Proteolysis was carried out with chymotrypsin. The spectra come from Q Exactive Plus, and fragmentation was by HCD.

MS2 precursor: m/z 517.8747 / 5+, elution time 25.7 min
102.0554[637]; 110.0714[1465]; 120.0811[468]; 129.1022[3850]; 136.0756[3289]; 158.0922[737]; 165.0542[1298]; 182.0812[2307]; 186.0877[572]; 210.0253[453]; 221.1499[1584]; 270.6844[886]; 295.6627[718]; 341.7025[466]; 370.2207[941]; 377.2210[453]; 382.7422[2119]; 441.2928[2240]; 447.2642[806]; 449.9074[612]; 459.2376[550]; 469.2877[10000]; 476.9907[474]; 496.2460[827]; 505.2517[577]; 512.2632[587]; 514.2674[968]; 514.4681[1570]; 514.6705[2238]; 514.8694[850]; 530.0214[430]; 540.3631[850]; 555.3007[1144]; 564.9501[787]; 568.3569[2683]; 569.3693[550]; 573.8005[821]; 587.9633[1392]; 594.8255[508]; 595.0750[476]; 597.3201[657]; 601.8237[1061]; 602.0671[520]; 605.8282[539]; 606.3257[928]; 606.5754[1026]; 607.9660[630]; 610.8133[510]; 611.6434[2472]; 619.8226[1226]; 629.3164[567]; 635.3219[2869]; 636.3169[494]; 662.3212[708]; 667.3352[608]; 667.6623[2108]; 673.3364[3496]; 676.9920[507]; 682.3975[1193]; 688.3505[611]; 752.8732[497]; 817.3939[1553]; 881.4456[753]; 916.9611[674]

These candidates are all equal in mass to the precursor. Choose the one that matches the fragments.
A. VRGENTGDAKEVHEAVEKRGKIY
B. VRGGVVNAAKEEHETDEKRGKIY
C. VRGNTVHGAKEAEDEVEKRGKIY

Which one? B, VRGGVVNAAKEEHETDEKRGKIY.

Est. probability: 0.99
Matched peaks:
mz,ion
182.0812,y1+
382.7422,y6++
447.2642,y7++
555.3007,y9++
619.8226,y10++
688.3505,y11++
459.2376,y11+++
752.8732,y12++
817.3939,y13++
881.4456,y14++
587.9633,y14+++
916.9611,y15++
611.6434,y15+++
635.3219,y16+++
673.3364,y17+++
370.2207,b4+
469.2877,b5+
568.3569,b6+
682.3975,b7+
341.7025,b7++
377.2210,b8++
605.8282,b12++
449.9074,b13+++
564.9501,b16+++
607.9660,b17+++
610.8133,y10-H2O++
120.0811,b2-NH3++
597.3201,b12-NH3++
441.2928,a5+
540.3631,a6+
514.2674,p-H2O^5
514.4681,p-NH3^5
158.0922,int NA-CO
186.0877,int NA
102.0554,imm. E
110.0714,imm. H
136.0756,imm. Y
514.6705,p-NH3^5 iso1
514.8694,p-NH3^5 iso2